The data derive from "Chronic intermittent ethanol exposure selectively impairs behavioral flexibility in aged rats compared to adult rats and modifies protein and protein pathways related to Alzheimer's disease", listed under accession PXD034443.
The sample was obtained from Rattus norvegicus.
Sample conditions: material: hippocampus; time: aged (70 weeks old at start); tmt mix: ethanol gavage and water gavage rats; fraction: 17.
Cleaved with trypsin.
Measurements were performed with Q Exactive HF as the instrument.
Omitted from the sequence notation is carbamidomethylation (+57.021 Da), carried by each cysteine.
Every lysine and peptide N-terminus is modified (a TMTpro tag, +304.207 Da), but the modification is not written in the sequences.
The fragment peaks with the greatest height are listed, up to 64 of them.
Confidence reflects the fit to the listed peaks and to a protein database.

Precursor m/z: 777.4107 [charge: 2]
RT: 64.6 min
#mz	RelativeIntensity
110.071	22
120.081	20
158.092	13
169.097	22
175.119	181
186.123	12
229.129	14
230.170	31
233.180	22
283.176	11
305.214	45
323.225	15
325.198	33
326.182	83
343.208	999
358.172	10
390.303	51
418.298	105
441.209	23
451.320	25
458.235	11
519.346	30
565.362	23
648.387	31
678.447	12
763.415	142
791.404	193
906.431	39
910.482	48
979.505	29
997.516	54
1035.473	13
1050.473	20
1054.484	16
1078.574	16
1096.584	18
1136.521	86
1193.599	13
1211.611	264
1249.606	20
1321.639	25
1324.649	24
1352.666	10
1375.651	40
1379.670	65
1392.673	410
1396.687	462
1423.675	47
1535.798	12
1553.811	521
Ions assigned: 175.119 = y1, 343.208 = y3, 458.235 = y4, 791.404 = y7, 906.431 = y8, 1035.473 = y9, 1136.521 = y10, 418.298 = b1, 519.346 = b2, 648.387 = b3, 763.415 = b4, 910.482 = b5, 997.516 = b6, 1096.584 = b7, 1211.611 = b8, 158.092 = y1-NH3, 229.129 = y2-NH3, 325.198 = y3-H2O, 326.182 = y3-NH3, 441.209 = y4-NH3, 979.505 = b6-H2O, 1078.574 = b7-H2O, 1193.599 = b8-H2O, 390.303 = a1, 1553.811 = precursor, 169.097 = internal PA, 120.081 = imm F, 305.214 = tag ion
Top candidate: ITEDFSVDPAR
Estimated probability: 0.99
Modifications: only the fixed ones; Elemental formula: C62[13C]7H109N15[15N]2O23; Theoretical neutral mass: 1552.8058 Da; Intensity explained: 70%; Backbone bonds with an ion: 9 of 10; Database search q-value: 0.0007; From protein: Chronophin (Pdxp, Q8VD52); Position in protein: 218-228; Neutral mass: 1552.807 Da; Residues the ladder does not order: P9-A10